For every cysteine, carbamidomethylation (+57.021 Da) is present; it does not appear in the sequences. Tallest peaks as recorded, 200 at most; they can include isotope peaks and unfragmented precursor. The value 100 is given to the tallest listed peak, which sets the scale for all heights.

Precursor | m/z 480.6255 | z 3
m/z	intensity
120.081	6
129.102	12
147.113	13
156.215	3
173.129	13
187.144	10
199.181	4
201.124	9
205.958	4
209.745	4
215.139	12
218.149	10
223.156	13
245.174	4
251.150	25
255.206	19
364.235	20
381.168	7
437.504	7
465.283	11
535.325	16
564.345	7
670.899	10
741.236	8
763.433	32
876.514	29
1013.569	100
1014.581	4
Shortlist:
* VTLIHIIDFGLAK 99%
Modifications: none | Molecular formula: C69H114N16O17 | Calculated mass: 1438.8548 Da | Error: -0.1 ppm | Bonds covered: 8 of 12 | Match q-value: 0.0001 | Protein: Casein kinase I (CK1, Q8IHZ9) | Location: 142-154 | Organism: Plasmodium falciparum | Residues whose order the peaks leave open: I7-D8, F9-L11
Peak labels: 120.081 [imm F], 129.102 [y(1)-18], 147.113 [y(1)], 173.129 [a(2)], 187.144 [TL-28 internal], 201.124 [b(2)], 215.139 [TL internal], 218.149 [y(2)], 223.156 [IH-28 internal], 251.150 [IH internal], 364.235 [LIH internal], 465.283 [TLIH internal], 535.325 [y(5)], 564.345 [b(5)], 670.899 [y(12)^2], 763.433 [y(7)], 876.514 [y(8)], 1013.569 [y(9)], 1014.581 [y(9) isotope]

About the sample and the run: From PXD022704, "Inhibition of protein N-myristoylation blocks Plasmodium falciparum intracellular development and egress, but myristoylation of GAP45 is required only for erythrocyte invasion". Sample from Plasmodium falciparum 3D7. Conditions of this sample: strain: 3D7; material: schizont-stage parasites (saponin-lysed infected erythrocytes); treatment: vehicle (DMSO); time: 11 hours labelling, 34 to 45 hours post-invasion; medium: RPMI 1640 with Albumax II; extract: YnMyr-labelled proteins, neutravidin enriched. Digested with trypsin. Instrument: Q Exactive.